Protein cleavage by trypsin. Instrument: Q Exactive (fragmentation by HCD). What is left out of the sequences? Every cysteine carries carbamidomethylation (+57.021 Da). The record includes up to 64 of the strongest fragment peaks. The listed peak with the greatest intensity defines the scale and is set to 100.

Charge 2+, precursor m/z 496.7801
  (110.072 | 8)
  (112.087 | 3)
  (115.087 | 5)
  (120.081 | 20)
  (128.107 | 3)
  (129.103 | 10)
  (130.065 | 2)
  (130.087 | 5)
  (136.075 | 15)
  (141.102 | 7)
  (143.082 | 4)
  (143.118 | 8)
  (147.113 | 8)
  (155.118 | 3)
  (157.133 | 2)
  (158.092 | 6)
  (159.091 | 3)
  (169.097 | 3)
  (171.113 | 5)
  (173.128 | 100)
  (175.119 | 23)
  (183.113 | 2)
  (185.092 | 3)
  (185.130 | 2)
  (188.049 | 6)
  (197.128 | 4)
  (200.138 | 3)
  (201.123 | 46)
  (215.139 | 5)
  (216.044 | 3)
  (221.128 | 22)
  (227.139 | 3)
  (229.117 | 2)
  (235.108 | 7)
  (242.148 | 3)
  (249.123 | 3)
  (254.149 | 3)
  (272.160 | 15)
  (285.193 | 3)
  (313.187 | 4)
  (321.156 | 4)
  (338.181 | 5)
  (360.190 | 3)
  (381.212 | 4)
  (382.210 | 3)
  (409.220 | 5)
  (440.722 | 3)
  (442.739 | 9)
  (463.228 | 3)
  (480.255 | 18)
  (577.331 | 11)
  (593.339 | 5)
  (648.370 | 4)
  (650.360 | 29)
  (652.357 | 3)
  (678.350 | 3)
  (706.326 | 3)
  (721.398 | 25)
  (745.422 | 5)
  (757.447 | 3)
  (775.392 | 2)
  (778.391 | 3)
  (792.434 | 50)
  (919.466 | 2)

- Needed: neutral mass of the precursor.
  M = (m/z − 1.00728) × 2 = 991.546 Da.

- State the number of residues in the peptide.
  10 amino acid residues.

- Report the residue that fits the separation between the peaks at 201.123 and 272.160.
  The distance between the peaks is 71.037, which fits the residue mass of alanine (A), 71.037.

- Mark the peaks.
  112.087 -> immonium R-NH3, 115.087 -> internal AA-CO, 136.075 -> immonium Y, 143.082 -> internal AA, 143.118 -> internal GI-CO, 157.133 -> internal LA-CO, 158.092 -> y_1-NH3, 171.113 -> internal GI, 173.128 -> a_2, 175.119 -> y_1, 183.113 -> b_2-H2O, 185.130 -> internal LA, 201.123 -> b_2, 235.108 -> internal AY, 242.148 -> internal AGI, 254.149 -> b_3-H2O, 272.160 -> b_3, 313.187 -> internal LAAG, 321.156 -> y_2-NH3, 338.181 -> y_2, 382.210 -> b_5-H2O, 409.220 -> y_3, 463.228 -> y_4-NH3, 480.255 -> y_4, 593.339 -> y_5, 650.360 -> y_6, 721.398 -> y_7, 792.434 -> y_8

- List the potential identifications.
    SLAAGIAAYR (prob. 0.99)

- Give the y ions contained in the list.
  y1, y2, y3, y4, y5, y6, y7 and y8.

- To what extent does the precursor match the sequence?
  The error is +0.6 ppm, given a calculated m/z of 496.7798.

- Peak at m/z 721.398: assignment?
  The ion observed at m/z 721.398 is y_7. It represents the last 7 residues (AGIAAYR), charge 1+.